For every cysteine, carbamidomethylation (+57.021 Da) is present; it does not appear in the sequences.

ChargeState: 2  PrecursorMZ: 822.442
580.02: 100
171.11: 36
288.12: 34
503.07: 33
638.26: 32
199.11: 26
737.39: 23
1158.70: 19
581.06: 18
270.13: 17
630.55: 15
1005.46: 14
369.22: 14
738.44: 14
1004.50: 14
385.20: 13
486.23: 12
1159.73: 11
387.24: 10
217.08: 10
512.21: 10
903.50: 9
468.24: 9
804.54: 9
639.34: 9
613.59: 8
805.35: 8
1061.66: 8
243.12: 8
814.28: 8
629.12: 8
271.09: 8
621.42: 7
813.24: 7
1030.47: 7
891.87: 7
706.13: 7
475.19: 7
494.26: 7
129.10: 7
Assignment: VVADTPGPGIVYAQTR
Confidence: very strong
PTMs: none | Elemental formula: C73H118N20O23 | Theoretical neutral mass: 1642.8679 Da | Share of listed intensity explained: 63% | Bond coverage: 8 of 15 | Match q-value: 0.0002 | Residues the ladder does not order: P8-V11, A13-R16
Fragment ions: a(2)+ at 171.11 | b(2)+ at 199.11 | b(3)+ at 270.13 | b(4)+ at 385.20 | y(3)-NH3+ at 387.24 | b(5)-H2O+ at 468.24 | y(4)+ at 475.19 | b(5)+ at 486.23 | y(9)++ at 503.07 | y(11)++ at 580.02 | y(12)++ at 630.55 | y(5)+ at 638.26 | y(5)+ isotope at 639.34 | y(6)+ or b(8)+ at 737.39 | y(9)+ at 1004.50 | y(10)+ at 1061.66 | y(11)+ at 1158.70 | y(11)+ isotope at 1159.73

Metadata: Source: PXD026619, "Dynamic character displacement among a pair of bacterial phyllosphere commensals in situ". Organisms in this study: Rhizobium sp. Leaf68 and Sphingomonas sp. Leaf257. Digest: trypsin. Run on Orbitrap Fusion, fragmented with HCD. MS2 resolution: low (0.5 m/z tolerance).